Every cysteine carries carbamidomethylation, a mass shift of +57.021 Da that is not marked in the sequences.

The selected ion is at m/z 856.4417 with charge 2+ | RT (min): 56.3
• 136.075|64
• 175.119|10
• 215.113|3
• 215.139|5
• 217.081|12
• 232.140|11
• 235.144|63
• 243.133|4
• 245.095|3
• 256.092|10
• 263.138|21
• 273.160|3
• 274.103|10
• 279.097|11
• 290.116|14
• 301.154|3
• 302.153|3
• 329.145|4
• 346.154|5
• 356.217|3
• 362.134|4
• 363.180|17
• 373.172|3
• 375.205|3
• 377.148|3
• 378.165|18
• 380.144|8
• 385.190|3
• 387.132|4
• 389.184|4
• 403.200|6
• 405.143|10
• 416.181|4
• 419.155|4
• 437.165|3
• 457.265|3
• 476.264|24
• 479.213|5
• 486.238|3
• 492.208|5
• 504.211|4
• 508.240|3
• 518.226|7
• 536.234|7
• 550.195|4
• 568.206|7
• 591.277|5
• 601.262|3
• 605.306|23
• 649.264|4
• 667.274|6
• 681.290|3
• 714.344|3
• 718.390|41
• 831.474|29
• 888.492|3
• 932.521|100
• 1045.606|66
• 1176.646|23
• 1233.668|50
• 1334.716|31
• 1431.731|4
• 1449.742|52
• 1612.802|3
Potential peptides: {"VYDTGMITILEIMGR": "99%"}
Modifications: none
Monoisotopic mass: 1710.8685 Da
Precursor error: +0.2 ppm
Bond coverage: 14 of 14
From protein: Pyrophosphate--fructose 6-phosphate 1-phosphotransferase (pfp, A3DCA6)
Order not shown by the fragments: none
Explained peaks:
• 136.075|64 imm. Y
• 175.119|10 y1
• 215.113|3 y2-NH3
• 215.139|5 int(IT)
• 217.081|12 int(DT)
• 232.140|11 y2
• 235.144|63 a2
• 243.133|4 int(LE)
• 245.095|3 unknown
• 256.092|10 int(DTG-H2O)
• 263.138|21 b2
• 273.160|3 unknown
• 274.103|10 int(DTG)
• 279.097|11 int(YD)
• 290.116|14 int(TGM)
• 301.154|3 unknown
• 302.153|3 int(GMI)
• 329.145|4 unknown
• 346.154|5 y3-NH3
• 356.217|3 int(ILE)
• 362.134|4 int(YDT-H2O)
• 363.180|17 y3
• 373.172|3 unknown
• 375.205|3 unknown
• 377.148|3 unknown
• 378.165|18 b3
• 380.144|8 int(YDT)
• 385.190|3 unknown
• 387.132|4 unknown
• 389.184|4 unknown
• 403.200|6 int(TGMI)
• 405.143|10 int(DTGM)
• 416.181|4 unknown
• 419.155|4 unknown
• 437.165|3 int(YDTG)
• 457.265|3 int(TILE)
• 476.264|24 y4
• 479.213|5 b4
• 486.238|3 unknown
• 492.208|5 unknown
• 504.211|4 unknown
• 508.240|3 a5
• 518.226|7 b5-H2O
• 536.234|7 b5
• 550.195|4 unknown
• 568.206|7 unknown
• 591.277|5 unknown
• 601.262|3 unknown
• 605.306|23 y5
• 649.264|4 b6-H2O
• 667.274|6 b6
• 681.290|3 unknown
• 714.344|3 unknown
• 718.390|41 y6
• 831.474|29 y7
• 888.492|3 unknown
• 932.521|100 y8
• 1045.606|66 y9
• 1176.646|23 y10
• 1233.668|50 y11
• 1334.716|31 y12
• 1431.731|4 y13-H2O
• 1449.742|52 y13
• 1612.802|3 y14

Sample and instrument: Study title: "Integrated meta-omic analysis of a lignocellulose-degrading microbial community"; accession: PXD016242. Sample details: organism: SEM1b microbial consortium (Ruminiclostridium thermocellum, Coprothermobacter proteolyticus, Methanothermobacter thermautotrophicus and others); material: cells from culture; medium: spruce cellulose medium; time: 18 h. Digestion: trypsin. The spectra come from Q Exactive, and fragmentation was by HCD.